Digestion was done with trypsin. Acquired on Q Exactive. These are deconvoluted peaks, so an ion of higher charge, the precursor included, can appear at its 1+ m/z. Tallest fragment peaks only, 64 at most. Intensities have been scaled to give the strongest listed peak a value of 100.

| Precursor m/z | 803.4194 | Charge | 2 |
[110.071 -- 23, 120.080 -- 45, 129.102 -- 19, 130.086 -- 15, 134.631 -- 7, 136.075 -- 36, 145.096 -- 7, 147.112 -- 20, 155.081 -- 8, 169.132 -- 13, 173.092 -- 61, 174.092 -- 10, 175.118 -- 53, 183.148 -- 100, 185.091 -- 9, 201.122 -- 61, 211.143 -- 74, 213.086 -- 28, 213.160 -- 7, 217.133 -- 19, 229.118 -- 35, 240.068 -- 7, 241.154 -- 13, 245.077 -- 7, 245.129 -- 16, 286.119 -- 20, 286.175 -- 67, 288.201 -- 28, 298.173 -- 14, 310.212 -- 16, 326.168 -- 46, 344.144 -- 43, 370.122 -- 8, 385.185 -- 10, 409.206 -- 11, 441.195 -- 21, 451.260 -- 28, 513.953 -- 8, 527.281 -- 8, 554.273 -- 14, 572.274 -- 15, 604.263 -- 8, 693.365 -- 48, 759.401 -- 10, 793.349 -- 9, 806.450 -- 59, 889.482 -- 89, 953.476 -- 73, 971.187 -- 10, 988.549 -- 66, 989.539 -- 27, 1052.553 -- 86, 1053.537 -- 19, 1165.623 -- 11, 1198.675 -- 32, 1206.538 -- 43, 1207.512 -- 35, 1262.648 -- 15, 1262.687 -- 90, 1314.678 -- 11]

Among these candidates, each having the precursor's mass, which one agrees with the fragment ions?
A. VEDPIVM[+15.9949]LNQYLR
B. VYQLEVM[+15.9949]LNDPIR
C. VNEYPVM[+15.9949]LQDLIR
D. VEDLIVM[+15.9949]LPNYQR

Option A, VEDPIVM[+15.9949]LNQYLR. Matched b and y ions stand at 13 for A, 2 for B, 2 for C and 4 for D.

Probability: 0.99
Fragment assignments: 1262.687 y10, 889.482 y7-CH4SO, 1052.553 y8, 953.476 y7, 988.549 y8-CH4SO, 201.122 a2, 806.450 y6, 175.118 y1, 693.365 y5, 326.168 int DPI, 344.144 b3, 136.075 Imm-Y, 229.118 b2, 288.201 y2, 451.260 y3, 441.195 b4, 310.212 int PIV, 554.273 b5, 1165.623 y9